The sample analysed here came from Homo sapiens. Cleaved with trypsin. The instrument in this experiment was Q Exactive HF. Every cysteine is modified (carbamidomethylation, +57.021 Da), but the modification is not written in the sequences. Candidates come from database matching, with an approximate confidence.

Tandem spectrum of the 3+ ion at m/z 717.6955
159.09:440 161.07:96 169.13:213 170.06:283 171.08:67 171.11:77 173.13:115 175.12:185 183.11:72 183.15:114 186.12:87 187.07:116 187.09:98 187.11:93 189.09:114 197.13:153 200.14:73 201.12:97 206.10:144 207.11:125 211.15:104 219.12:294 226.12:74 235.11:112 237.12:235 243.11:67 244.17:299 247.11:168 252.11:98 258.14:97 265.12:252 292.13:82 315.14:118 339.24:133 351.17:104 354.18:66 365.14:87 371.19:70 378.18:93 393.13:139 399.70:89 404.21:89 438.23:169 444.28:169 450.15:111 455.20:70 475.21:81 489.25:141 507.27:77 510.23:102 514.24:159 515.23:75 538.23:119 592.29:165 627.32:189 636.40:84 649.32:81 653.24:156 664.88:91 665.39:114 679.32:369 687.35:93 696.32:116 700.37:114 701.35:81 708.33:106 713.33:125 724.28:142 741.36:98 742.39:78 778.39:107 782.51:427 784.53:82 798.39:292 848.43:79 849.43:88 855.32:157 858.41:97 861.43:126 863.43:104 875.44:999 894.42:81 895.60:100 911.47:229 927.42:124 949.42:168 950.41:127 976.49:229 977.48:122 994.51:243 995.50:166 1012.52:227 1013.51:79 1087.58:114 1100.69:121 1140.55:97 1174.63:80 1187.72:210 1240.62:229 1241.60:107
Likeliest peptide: HNVYINGITYTPVSSTNE[Methyl]K [likely]
Measured neutral mass: 2150.065 Da
Peak identities:
404.21 y3+
592.29 y5+
679.32 y6+
778.39 y7+
875.44 y8+
438.23 y8++
976.49 y9+
252.11 b2+
351.17 b3+
514.24 b4+
627.32 b5+
371.19 b6++
798.39 b7+
399.70 b7++
911.47 b8+
1012.52 b9+
858.41 y8-NH3+
994.51 b9-H2O+
995.50 b9-NH3+